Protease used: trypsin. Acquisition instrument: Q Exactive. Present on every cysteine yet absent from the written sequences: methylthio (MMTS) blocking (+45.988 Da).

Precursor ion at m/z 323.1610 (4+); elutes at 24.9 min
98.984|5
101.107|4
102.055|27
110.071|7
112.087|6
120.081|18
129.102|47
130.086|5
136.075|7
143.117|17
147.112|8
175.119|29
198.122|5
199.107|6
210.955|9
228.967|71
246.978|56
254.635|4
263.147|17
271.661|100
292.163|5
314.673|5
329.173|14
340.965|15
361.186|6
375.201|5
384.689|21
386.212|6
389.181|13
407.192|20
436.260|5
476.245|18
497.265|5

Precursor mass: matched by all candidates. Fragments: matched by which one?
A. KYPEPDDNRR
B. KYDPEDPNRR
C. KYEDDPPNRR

Result: B, KYDPEDPNRR. How many b and y ions does each candidate match? 2 for A, 5 for B and 3 for C.

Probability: 0.99
Fragment matches:
- 175.12: y1
- 271.66: y4++
- 329.17: y5++
- 292.16: b2
- 407.19: b3
- 263.15: y4-NH3++
- 384.69: y6-H2O++
- 389.18: b3-H2O
- 101.11: a1
- 102.06: imm E
- 112.09: imm R-NH3
- 136.08: imm Y